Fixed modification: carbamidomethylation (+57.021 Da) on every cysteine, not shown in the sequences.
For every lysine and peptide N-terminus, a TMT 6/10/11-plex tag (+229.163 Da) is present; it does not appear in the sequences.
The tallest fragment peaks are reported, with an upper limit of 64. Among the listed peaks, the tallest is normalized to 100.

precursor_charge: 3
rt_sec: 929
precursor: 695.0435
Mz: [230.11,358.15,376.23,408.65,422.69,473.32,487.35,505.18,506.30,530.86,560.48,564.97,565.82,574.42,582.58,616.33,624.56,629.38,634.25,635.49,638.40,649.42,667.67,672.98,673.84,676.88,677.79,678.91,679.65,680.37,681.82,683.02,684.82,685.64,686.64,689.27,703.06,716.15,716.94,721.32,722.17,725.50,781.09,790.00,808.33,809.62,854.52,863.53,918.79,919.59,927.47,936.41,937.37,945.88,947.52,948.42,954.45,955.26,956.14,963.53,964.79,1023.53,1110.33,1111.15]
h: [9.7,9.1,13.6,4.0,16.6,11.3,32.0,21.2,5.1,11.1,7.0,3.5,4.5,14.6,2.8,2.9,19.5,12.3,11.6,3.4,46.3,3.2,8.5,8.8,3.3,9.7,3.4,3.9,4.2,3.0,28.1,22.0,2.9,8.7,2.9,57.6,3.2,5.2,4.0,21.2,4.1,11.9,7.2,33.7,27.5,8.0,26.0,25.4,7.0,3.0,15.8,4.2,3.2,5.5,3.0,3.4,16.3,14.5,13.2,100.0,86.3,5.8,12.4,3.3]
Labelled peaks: y(1) at 376.23, b(3)(2+) at 422.69, b(4)(2+) at 487.35, y(2) at 505.18, y(2)+i at 506.30, b(5)(2+) at 530.86, b(6)(2+) at 574.42, y(3)-H2O at 616.33, b(7)-H2O(2+) at 629.38, y(3) at 634.25, b(7)(2+) at 638.40, b(8)-H2O(2+) at 672.98, b(8)(2+) at 681.82, y(10)(2+) at 684.82, parent-H2O(3+) at 689.27, y(4) at 721.32, y(4)+i at 722.17, b(9)(2+) at 725.50, b(10)(2+) at 790.00, y(5) at 808.33, b(11)(2+) or y(11)-H2O(2+) at 854.52, y(11)(2+) at 863.53, y(6) at 936.41, y(6)+i at 937.37, y(7) at 1023.53, y(8) at 1110.33, y(8)+i at 1111.15
Candidates, best first:
* QKEESSQSSEEK	99%
Calculated monoisotopic mass: 2082.1049 Da | Share of listed intensity explained: 51% | Species: Mus musculus

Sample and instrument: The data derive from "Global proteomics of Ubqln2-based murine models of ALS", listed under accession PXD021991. Species listed for the study: Homo sapiens and Mus musculus. The sample: material: hippocampus; tmt channels: Ubqln2 knockout and wild type littermates mixed; method: TMT10-plex SPS-MS3, Orbitrap Fusion; fraction: 10. Enzymatic digestion was performed using trypsin. Peptide fragmentation: CID. MS2 resolution: low (0.5 m/z tolerance).